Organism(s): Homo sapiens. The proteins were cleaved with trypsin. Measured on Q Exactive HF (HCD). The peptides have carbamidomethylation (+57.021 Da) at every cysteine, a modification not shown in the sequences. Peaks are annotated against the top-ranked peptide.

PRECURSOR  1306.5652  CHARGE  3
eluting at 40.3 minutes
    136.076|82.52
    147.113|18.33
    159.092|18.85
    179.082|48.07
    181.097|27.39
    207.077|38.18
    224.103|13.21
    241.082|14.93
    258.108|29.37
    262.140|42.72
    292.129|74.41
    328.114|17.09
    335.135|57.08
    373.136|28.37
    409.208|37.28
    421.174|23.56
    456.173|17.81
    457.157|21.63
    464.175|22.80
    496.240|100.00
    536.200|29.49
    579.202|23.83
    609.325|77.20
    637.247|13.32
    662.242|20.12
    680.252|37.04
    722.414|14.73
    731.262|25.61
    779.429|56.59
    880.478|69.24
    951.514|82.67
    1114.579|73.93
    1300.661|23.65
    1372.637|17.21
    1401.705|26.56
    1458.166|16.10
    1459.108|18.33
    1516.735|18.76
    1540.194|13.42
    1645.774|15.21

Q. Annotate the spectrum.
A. 147.113 [y1], 262.140 [y2], 409.208 [y3], 496.240 [y4], 609.325 [y5], 722.414 [y6], 779.429 [y7], 880.478 [y8], 951.514 [y9], 1114.579 [y10], 1300.661 [y11], 1401.705 [y12], 1516.735 [y13], 1645.774 [y14], 1458.166 [y27(2+)], 207.077 [b1], 335.135 [b2], 464.175 [b3], 579.202 [b4], 680.252 [b5], 662.242 [b5-H2O], 179.082 [a1], 258.108 [QE internal], 373.136 [QED internal], 136.076 [Y immonium], 159.092 [W immonium]

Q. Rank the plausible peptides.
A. [+43.0058]-YQEDTCYGDAGSAFAVHDLEEDTWYATGILSFDK [fairly high]

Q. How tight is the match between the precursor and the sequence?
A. m/z calculated: 1306.5635. Resulting error: +1.3 ppm.

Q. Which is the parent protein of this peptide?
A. Haptoglobin (HP, P00738), residues 346 to 379.